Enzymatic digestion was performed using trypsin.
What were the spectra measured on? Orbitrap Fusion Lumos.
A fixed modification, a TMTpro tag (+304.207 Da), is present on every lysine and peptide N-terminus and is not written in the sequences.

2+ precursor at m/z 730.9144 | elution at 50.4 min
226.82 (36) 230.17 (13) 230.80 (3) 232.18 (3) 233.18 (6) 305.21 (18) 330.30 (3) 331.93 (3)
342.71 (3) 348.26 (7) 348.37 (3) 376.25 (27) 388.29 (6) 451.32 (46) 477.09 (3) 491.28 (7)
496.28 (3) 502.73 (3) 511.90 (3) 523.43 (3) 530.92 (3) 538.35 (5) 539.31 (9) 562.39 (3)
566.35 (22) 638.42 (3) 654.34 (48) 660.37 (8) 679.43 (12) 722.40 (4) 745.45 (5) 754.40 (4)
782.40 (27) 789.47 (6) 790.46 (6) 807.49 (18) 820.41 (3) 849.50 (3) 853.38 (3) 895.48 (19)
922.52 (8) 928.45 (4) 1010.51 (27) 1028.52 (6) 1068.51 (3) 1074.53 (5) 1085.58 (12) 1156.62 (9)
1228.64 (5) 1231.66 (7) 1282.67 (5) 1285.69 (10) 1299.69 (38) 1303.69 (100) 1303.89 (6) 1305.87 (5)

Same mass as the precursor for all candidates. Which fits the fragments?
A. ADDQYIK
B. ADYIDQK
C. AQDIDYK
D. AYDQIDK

Which one? D, AYDQIDK. For the b and y ions, the match counts are 5 for A, 7 for B, 4 for C and 12 for D.

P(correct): 99%
Assignments: y1 = 451.32 | y2 = 566.35 | y3 = 679.43 | y4 = 807.49 | y5 = 922.52 | y6 = 1085.58 | b1 = 376.25 | b2 = 539.31 | b3 = 654.34 | b4 = 782.40 | b5 = 895.48 | b6 = 1010.51 | y4-H2O = 789.47 | y4-NH3 = 790.46 | a1 = 348.26 | a4 = 754.40 | precursor-NH3²⁺ = 722.40 | intact tag = 305.21